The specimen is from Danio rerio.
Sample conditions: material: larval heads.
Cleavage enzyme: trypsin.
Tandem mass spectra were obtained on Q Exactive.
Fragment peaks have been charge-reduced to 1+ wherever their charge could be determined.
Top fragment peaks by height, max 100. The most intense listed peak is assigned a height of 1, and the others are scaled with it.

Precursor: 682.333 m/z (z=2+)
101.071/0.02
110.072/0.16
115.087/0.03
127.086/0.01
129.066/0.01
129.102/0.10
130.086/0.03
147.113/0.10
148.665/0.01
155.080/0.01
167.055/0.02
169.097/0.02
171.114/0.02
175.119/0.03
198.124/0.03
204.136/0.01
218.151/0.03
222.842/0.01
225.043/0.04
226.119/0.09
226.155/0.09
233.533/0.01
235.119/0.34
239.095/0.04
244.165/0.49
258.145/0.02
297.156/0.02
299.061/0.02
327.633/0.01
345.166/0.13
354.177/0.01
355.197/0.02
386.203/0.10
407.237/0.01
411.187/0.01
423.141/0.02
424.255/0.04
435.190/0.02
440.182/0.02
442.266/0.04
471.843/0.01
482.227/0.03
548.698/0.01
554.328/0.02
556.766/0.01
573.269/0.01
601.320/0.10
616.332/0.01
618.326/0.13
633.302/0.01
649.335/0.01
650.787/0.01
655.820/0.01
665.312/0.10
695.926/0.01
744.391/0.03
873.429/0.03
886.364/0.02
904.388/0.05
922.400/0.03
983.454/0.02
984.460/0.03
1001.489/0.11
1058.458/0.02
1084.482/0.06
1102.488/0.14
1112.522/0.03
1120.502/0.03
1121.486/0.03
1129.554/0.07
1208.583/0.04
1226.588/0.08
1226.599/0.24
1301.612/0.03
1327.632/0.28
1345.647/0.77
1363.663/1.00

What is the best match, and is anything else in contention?
1. HPQQEASGSPTPK, 0.99

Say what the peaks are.
147.11: y1 | 244.17: y2 | 442.27: y4 | 744.39: y8 | 873.43: y9 | 1001.49: y10 | 1129.55: y11 | 1226.60: y12 | 235.12: b2 | 922.40: b9 | 1120.50: b11 | 129.10: y1-H2O | 130.09: y1-NH3 | 226.16: y2-H2O | 424.26: y4-H2O | 984.46: y10-NH3 | 1112.52: y11-NH3 | 556.77: y11-NH3^2 | 1208.58: y12-H2O | 345.17: b3-H2O | 904.39: b9-H2O | 1102.49: b11-H2O | 1363.66: parent | 354.18: internal-PQQ | 101.07: imm Q | 110.07: imm H

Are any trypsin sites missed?
No missed sites.